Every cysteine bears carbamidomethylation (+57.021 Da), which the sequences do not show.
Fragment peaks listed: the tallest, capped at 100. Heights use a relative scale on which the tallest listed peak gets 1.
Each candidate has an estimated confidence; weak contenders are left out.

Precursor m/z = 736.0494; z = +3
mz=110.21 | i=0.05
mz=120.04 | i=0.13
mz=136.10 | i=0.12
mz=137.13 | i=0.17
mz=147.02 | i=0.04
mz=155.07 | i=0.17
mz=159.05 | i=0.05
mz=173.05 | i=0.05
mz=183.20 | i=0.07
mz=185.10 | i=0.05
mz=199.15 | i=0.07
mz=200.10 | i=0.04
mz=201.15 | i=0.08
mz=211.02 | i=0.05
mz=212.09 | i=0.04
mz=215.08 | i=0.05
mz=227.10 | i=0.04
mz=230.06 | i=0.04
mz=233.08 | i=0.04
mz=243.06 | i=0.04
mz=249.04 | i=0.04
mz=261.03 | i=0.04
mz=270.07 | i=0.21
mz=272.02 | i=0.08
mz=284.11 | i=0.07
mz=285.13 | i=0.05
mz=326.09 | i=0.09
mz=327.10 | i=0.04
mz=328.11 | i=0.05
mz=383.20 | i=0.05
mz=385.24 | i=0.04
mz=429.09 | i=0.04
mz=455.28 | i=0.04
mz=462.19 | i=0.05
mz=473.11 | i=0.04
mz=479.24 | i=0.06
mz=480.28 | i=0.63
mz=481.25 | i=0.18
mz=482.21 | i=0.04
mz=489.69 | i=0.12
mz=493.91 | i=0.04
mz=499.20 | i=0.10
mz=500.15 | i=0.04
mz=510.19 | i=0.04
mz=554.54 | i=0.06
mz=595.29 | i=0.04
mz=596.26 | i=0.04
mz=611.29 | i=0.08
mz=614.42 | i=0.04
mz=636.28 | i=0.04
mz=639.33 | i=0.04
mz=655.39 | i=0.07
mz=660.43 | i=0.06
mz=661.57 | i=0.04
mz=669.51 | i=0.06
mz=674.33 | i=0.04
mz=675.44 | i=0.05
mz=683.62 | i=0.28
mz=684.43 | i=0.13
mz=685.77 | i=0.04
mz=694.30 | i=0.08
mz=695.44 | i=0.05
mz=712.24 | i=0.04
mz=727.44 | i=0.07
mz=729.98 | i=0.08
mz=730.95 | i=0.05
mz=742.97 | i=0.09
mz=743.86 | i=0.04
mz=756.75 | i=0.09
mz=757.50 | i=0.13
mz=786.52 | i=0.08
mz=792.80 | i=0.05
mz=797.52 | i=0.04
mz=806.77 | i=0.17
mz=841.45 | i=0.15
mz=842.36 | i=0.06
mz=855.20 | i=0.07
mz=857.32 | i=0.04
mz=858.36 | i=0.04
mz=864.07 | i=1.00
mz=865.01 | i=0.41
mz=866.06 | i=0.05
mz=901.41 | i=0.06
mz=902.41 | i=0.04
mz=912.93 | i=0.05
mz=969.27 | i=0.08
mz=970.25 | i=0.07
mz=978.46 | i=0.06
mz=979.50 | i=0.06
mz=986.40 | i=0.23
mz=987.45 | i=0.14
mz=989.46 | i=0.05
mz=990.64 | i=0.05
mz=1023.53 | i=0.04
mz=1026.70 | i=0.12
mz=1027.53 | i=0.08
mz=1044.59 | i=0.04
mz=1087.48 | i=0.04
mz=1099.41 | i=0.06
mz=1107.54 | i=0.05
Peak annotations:
155.07 y1
270.07 y2
383.20 y3
480.28 y4
595.29 y5
694.30 y6
841.45 y7
978.46 y8
489.69 y8²⁺
1107.54 y9
272.02 b4²⁺
655.39 b5
857.32 b7
986.40 b8
683.62 b11²⁺
756.75 b12²⁺
806.77 b13²⁺
864.07 b14²⁺
1026.70 b17²⁺
137.13 y1-H2O
462.19 y4-H2O
120.04 imm. F
481.25 y4 isotope
842.36 y7 isotope
987.45 b8 isotope
Rank 1: VR[+10.0083]EFLMAEIEHFVDPLDK[+8.0142], 99%
Molecular formula: C88[13C]12H154N18[15N]6O29S | Theoretical neutral mass: 2205.1259 Da | Error: +0.2 ppm | Matched intensity: 49% | Bonds covered: 13 of 17 | Measured neutral mass: 2205.126 Da | Order taken from the database: V1-F4, M6-A7

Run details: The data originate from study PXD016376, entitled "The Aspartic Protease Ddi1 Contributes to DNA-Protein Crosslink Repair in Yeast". The biological source of the sample is Saccharomyces cerevisiae. Conditions of this sample: material: chromatin fraction. The proteins underwent trypsin digestion. The instrument was Orbitrap Fusion, and the fragmentation method was HCD. Fragment masses are of low resolution, good to about 0.5 m/z.